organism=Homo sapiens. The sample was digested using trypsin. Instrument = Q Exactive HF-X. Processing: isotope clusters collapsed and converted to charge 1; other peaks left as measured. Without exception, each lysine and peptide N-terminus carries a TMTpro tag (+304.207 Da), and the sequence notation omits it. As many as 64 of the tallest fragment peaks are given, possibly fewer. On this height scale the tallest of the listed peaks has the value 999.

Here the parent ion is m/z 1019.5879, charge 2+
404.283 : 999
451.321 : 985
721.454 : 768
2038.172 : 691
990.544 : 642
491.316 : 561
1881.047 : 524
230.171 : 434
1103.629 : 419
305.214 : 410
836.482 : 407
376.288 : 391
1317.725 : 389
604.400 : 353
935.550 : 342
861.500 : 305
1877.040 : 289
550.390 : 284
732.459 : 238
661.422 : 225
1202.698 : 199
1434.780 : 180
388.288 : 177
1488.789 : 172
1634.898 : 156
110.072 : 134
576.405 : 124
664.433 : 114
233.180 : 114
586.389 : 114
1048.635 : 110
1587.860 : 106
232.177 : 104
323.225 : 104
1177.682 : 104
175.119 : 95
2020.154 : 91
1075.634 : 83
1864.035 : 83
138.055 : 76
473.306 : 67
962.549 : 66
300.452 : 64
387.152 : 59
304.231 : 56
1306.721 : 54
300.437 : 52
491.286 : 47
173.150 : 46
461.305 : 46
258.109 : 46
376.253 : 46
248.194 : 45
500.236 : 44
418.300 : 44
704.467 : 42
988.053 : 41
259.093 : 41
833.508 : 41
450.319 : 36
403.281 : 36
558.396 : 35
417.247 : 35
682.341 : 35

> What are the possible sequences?
VSIGAEEIVDGNVK 99%

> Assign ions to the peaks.
int GAE at 258.11; int EE at 259.09; tag ion at 305.21; a1 at 376.29; int GAEE at 387.15; b1 at 404.28; y1 at 451.32; b2-H2O at 473.31; b2 at 491.32; y2 at 550.39; a3 at 576.41; b3-H2O at 586.39; b3 at 604.40; b4 at 661.42; y3 at 664.43; a5 at 704.47; y4 at 721.45; b5 at 732.46; a6 at 833.51; y5 at 836.48; b6 at 861.50; y6 at 935.55; a7 at 962.55; b7 at 990.54; y7 at 1048.64; a8 at 1075.63; b8 at 1103.63; y8 at 1177.68; b9 at 1202.70; y9 at 1306.72; b10 at 1317.73; y11 at 1434.78; b12 at 1488.79; b13 at 1587.86; y13 at 1634.90; precursor at 2038.17

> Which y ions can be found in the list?
y1, y2, y3, y4, y5, y6, y7, y8, y9, y11 and y13.